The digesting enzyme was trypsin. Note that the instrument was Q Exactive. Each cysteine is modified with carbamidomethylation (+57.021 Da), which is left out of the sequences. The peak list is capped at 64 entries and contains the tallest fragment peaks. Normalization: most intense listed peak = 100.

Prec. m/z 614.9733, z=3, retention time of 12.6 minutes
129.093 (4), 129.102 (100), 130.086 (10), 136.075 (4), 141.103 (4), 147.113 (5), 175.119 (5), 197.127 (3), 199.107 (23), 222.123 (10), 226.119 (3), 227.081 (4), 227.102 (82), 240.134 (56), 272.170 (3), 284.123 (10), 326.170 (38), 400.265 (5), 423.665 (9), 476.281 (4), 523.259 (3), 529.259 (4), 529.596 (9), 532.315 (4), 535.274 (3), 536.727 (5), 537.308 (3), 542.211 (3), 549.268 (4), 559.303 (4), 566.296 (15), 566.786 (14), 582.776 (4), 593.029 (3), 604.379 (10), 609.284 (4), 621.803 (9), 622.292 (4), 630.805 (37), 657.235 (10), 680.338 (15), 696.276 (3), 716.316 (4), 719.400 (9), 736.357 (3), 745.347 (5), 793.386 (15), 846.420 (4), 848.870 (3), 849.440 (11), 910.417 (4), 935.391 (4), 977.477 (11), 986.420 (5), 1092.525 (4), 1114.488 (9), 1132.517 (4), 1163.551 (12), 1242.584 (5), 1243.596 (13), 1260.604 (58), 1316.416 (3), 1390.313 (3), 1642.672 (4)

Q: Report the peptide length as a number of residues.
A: 16 residues long.

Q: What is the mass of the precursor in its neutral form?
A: 1841.898 Da, where the mass equals 3 times (m/z − 1.00728).

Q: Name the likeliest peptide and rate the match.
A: EKPEVPADEEDKSNKK
Conf.: 99%

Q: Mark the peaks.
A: y_1-H2O at 129.102; y_1-NH3 at 130.086; y_1 at 147.113; b_2-H2O at 240.134; int. PAD at 284.123; int. PEV at 326.170; y_4 at 476.281; y_14³⁺ at 529.259; int. PADEE at 542.211; y_5 at 604.379; int. PEVPAD at 609.284; y_11-H2O²⁺ at 621.803; y_11-NH3²⁺ at 622.292; y_11²⁺ at 630.805; int. PADEED at 657.235; y_12²⁺ at 680.338; y_6 at 719.400; y_13-NH3²⁺ at 736.357; y_14²⁺ at 793.386; y_8 at 977.477; y_9 at 1092.525; y_10 at 1163.551; y_11-H2O at 1242.584; y_11 at 1260.604